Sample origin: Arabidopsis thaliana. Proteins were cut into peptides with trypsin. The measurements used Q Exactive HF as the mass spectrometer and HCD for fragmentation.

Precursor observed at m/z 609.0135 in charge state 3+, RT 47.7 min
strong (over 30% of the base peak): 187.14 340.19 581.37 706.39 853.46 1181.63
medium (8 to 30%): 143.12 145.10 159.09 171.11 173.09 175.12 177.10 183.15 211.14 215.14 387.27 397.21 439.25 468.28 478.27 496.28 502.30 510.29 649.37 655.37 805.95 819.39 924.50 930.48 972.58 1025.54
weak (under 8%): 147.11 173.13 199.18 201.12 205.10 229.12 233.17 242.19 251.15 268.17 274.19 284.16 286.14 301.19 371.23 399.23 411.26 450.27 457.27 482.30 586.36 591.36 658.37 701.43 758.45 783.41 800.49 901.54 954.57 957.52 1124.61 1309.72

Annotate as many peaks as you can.
145.10 -> TA-CO internal, 173.09 -> TA internal, 173.13 -> SL-CO internal, 175.12 -> y1, 177.10 -> FG-CO internal, 187.14 -> a2, 201.12 -> SL internal, 205.10 -> FG internal, 215.14 -> b2, 229.12 -> DL internal, 242.19 -> LK internal, 274.19 -> y2, 387.27 -> y3, 502.30 -> y4, 649.37 -> y5, 655.37 -> y12^2, 701.43 -> b7, 706.39 -> y6, 800.49 -> b8, 805.95 -> y15^2, 853.46 -> y7, 901.54 -> b9, 924.50 -> y8, 954.57 -> b10-H2O, 972.58 -> b10, 1025.54 -> y9, 1124.61 -> y10, 1181.63 -> y11

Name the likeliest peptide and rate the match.
TLTSLKGVTAFGFDLVR (almost certain, 99%)

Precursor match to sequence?
Calculation gives m/z 609.0121, hence an error of +2.3 ppm.

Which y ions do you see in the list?
y1, y2, y3, y4, y5, y6, y7, y8, y9, y10, y11, y12 and y15.

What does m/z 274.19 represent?
For m/z 274.19, the assignment is y2: the last 2 residues (VR), charge 1+.

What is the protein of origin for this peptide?
5-methyltetrahydropteroyltriglutamate--homocysteine methyltransferase 1 (MS1, O50008), residues 254 to 270 (not unique: other genes encoding it, 4).